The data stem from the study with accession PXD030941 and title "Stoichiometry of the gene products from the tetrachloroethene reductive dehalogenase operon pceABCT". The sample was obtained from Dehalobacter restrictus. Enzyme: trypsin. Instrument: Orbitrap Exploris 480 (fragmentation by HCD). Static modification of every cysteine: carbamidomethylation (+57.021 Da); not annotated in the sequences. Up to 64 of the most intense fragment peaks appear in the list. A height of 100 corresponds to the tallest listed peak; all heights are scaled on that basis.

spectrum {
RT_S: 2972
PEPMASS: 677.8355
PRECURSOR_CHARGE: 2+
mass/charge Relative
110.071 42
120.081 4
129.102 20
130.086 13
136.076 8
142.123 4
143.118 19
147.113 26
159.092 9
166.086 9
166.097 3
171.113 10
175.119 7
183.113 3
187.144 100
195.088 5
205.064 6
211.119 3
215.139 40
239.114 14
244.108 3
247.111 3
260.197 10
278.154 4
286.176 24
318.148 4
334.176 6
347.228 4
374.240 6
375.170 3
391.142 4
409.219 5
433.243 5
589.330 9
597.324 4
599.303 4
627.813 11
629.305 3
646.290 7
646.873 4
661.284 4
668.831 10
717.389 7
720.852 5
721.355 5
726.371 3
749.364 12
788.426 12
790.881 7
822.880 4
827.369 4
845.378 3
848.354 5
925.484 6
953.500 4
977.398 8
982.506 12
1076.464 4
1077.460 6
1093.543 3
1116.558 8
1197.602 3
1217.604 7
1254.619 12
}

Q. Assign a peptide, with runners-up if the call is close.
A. HTYNIESYSIK
Estimated confidence: secure, 99%

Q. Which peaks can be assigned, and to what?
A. 147.113 = y1, 260.197 = y2, 347.228 = y3, 597.324 = y5, 726.371 = y6, 953.500 = y8, 1116.558 = y9, 1217.604 = y10, 239.114 = b2, 629.305 = b5, 845.378 = b7, 129.102 = y1-H2O, 130.086 = y1-NH3, 827.369 = b7-H2O, 1077.460 = b9-H2O, 211.119 = a2, 668.831 = precursor-H2O^2+, 110.071 = H immonium, 136.076 = Y immonium

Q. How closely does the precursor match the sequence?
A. A theoretical m/z of 677.8355 puts the error at 0.0 ppm.

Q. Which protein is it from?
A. 2-hydroxyacyl-CoA dehydratase (GQ588_12615, A0A857DJ96), residues 333 to 343.